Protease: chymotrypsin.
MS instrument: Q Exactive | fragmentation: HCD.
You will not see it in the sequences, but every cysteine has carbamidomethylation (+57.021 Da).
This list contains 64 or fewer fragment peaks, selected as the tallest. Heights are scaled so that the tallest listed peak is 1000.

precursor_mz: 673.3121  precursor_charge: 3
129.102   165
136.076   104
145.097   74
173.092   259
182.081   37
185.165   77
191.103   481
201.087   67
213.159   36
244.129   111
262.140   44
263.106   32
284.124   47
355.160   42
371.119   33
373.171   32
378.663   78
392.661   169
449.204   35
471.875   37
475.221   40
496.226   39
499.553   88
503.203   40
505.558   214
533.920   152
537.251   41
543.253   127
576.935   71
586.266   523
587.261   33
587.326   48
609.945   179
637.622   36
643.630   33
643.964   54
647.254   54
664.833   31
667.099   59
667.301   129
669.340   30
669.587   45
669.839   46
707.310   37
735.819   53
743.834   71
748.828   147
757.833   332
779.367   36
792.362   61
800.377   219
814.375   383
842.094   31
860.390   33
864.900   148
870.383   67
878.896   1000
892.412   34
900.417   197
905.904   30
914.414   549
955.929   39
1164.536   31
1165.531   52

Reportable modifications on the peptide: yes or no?
Modifications to report: none.

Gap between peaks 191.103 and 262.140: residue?
Gap of 71.037 observed, consistent with residue mass 71.037 for alanine (A).

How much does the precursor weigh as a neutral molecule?
Take the m/z, subtract 1.00728, multiply what remains by 3, and you get 2016.914 Da.

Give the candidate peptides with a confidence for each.
  RCGESGHLARECTIEATA (confidence 0.99)

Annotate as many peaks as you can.
y2-H2O 173.092; y2 191.103; internal EA 201.087; y3-H2O 244.129; y3 262.140; y4-H2O 373.171; b7^2 392.661; b8^2 449.204; b4 503.203; b6 647.254; prec-H2O^3 667.301; b12^2 707.310; b13-H2O^2 748.828; b13^2 757.833; b14^2 814.375; b15-NH3^2 870.383; b15^2 878.896; b16-NH3^2 905.904; b16^2 914.414; b17-H2O^2 955.929